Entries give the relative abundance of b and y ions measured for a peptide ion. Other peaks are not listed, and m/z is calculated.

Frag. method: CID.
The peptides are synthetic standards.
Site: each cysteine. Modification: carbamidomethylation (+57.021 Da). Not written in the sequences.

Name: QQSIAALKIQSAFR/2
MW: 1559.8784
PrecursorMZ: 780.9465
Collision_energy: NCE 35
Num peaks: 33
257.124 1 b2
322.187 8 y2
344.156 8 b3
393.224 14 y3
425.251 5 y7++
457.241 15 b4
477.293 6 b9++
480.257 31 y4
517.311 14 y9++
528.278 28 b5
541.322 2 b10++
552.830 42 y10++
599.315 25 b6
608.315 65 y5
609.372 55 y11++
620.356 6 b12++
652.888 29 y12++
712.399 9 b7
716.917 44 y13++
721.399 91 y6
840.494 4 b8
849.494 100 y7
953.578 17 b9
962.578 78 y8
1033.615 68 y9
1081.636 11 b10
1104.652 71 y10
1168.668 3 b11
1217.736 10 y11
1239.706 4 b12
1304.769 3 y12
1386.774 38 b13
1432.827 3 y13

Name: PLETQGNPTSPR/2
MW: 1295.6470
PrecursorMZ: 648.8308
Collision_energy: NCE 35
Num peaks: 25
211.144 9 b2
272.172 18 y2
336.177 1 y6++
340.187 20 b3
359.204 19 y3
428.717 1 y8++
441.234 10 b4
460.251 5 y4
479.241 1 y9++
543.762 2 y10++
557.304 100 y5
569.293 19 b5
600.304 4 y11++
626.314 6 b6
671.347 16 y6
728.369 67 y7
740.357 23 b7
837.410 2 b8
856.427 29 y8
938.458 9 b9
957.475 51 y9
1025.490 12 b10
1086.517 44 y10
1122.543 1 b11
1199.601 4 y11

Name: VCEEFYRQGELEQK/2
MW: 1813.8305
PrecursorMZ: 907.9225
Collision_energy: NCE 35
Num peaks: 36
260.106 2 b2
275.171 6 y2
389.149 4 b3
404.214 4 y3
416.214 1 y7++
494.265 1 y8++
517.298 22 y4
518.192 9 b4
556.745 1 b8++
585.256 1 b9++
646.341 3 y5
649.330 14 y10++
649.777 14 b10++
665.260 3 b5
703.362 17 y6
706.319 5 b11++
713.852 19 y11++
770.840 6 b12++
778.373 18 y12++
828.323 4 b6
831.421 7 y7
834.870 7 b13++
858.388 26 y13++
984.424 30 b7
987.522 29 y8
1112.483 21 b8
1150.585 23 y9
1169.504 14 b9
1297.654 23 y10
1298.547 77 b10
1411.631 43 b11
1426.696 8 y11
1540.674 100 b12
1555.739 11 y12
1668.732 21 b13
1715.769 1 y13

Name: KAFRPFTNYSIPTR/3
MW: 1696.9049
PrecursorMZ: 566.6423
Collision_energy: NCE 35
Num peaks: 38
175.119 2 y1
187.113 1 y3++
200.139 1 b2
243.655 1 y4++
252.158 1 b4++
276.167 1 y2
287.171 1 y5++
347.208 1 b3
368.703 1 y6++
373.219 25 y3
374.219 5 b6++
424.742 1 b7++
425.725 1 y7++
476.248 1 y8++
481.764 4 b8++
486.303 10 y4
503.309 2 b4
549.783 13 y9++
573.336 19 y5
598.309 7 y10++
606.812 6 b10++
663.354 8 b11++
676.359 3 y11++
711.880 1 b12++
736.399 10 y6
747.430 2 b6
749.894 37 y12++
762.404 1 b13++
785.412 100 y13++
848.478 1 b7
850.442 3 y7
951.489 1 y8
962.521 1 b8
1098.558 1 y9
1125.584 1 b9
1195.611 2 y10
1212.616 1 b10
1325.700 1 b11

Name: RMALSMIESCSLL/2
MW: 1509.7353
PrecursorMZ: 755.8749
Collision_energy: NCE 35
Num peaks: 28
245.186 3 y2
288.149 2 b2
332.218 4 y3
345.675 1 b6++
359.186 4 b3
402.217 1 b7++
466.738 2 b8++
472.270 13 b4
492.249 4 y4
510.254 9 b9++
559.302 15 b5
579.281 45 y5
590.270 7 b10++
633.786 31 b11++
690.328 100 b12++
690.343 100 b6
708.323 23 y6
803.427 47 b7
821.407 12 y7
932.469 40 b8
952.448 4 y8
1019.501 13 b9
1039.480 7 y9
1152.564 4 y10
1179.532 14 b10
1223.601 1 y11
1266.564 19 b11
1379.648 1 b12

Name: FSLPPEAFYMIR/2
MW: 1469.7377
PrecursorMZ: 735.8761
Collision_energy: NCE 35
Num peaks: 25
235.108 1 b2
288.203 1 y2
348.192 1 b3
419.243 1 y3
445.245 1 b4
465.231 1 y7++
513.758 1 y8++
542.297 1 b5
562.284 100 y9++
582.307 1 y4
618.826 14 y10++
662.342 1 y11++
671.340 1 b6
729.375 2 y5
742.377 1 b7
800.412 1 y6
889.445 1 b8
929.455 1 y7
1026.508 5 y8
1052.509 1 b9
1123.560 14 y9
1183.549 1 b10
1236.645 1 y10
1296.633 1 b11
1323.677 1 y11

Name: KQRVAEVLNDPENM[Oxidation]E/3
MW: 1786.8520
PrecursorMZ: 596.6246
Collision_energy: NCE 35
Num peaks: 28
207.135 1 b3++
257.161 1 b2
292.187 1 b5++
295.096 12 y2
356.709 2 b6++
406.243 10 b7++
409.139 14 y3
413.262 1 b3
462.785 21 b8++
512.330 1 b4
519.806 23 b9++
538.181 2 y4
577.320 88 b10++
583.367 2 b5
625.846 2 b11++
635.234 19 y5
690.367 65 b12++
747.389 90 b13++
750.261 6 y6
811.478 3 b7
820.907 100 b14++
830.386 3 y14++
864.304 5 y7
924.562 1 b8
977.388 4 y8
1076.456 1 y9
1153.632 2 b10
1205.499 1 y10

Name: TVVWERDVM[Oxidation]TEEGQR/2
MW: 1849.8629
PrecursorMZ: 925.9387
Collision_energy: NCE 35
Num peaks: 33
300.192 1 b3
303.178 2 y2
360.199 38 y3
483.221 1 y8++
486.271 2 b4
489.242 41 y4
493.259 1 b8++
540.735 1 y9++
615.314 3 b5
617.300 1 b10++
618.786 27 y10++
681.822 2 b11++
719.332 11 y6
746.343 3 b12++
771.415 15 b6
776.346 8 y12++
825.881 6 y13++
838.883 2 b14++
866.367 10 y7
875.415 5 y14++
886.442 100 b7
965.436 36 y8
985.510 13 b8
1080.463 12 y9
1132.546 7 b9
1233.593 5 b10
1236.564 2 y10
1362.636 25 b11
1365.606 1 y11
1491.678 31 b12
1548.700 3 b13
1551.686 1 y12
1676.758 14 b14